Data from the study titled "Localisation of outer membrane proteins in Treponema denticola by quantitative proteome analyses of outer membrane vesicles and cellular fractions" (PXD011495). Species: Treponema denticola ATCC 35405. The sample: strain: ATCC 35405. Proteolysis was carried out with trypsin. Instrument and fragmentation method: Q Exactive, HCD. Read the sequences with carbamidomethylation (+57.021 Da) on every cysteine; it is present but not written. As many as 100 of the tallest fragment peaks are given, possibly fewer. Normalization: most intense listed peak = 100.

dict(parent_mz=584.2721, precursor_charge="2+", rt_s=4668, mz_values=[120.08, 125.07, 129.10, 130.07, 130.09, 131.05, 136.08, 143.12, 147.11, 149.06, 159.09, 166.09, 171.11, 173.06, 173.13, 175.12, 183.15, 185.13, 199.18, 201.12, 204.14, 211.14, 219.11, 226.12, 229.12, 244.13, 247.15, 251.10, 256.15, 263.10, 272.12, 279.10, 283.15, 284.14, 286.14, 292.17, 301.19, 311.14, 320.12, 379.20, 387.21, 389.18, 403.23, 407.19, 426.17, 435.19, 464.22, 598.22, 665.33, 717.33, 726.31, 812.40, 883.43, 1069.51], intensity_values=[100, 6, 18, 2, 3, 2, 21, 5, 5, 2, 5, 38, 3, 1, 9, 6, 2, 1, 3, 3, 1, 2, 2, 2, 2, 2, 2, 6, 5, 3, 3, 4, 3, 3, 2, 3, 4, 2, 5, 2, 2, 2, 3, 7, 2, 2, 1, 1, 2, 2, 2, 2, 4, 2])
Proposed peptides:
#1 YKDYFDGLF: 0.85
Share of listed intensity explained: 65%
Cleavages seen: 4 of 8
From protein: Uncharacterized protein (TDE_2221, Q73KJ7)
Protein positions: 336-344
Species: Treponema denticola
Neutral mass: 1166.530 Da
Order not shown by the fragments: Y1-K2, Y4-F5, D6-L8
Marked peaks: 120.08 -> imm(F), 136.08 -> imm(Y), 143.12 -> GL-28 internal, 166.09 -> y(1), 171.11 -> GL internal, 173.06 -> DG internal, 244.13 -> KD internal, 251.10 -> DY-28 internal, 263.10 -> FD internal, 279.10 -> DY internal, 283.15 -> YF-28 internal, 286.14 -> DGL internal, 292.17 -> b(2), 311.14 -> YF internal, 320.12 -> FDG internal, 379.20 -> a(3), 389.18 -> b(3)-18, 407.19 -> b(3), 426.17 -> DYF internal, 717.33 -> b(5)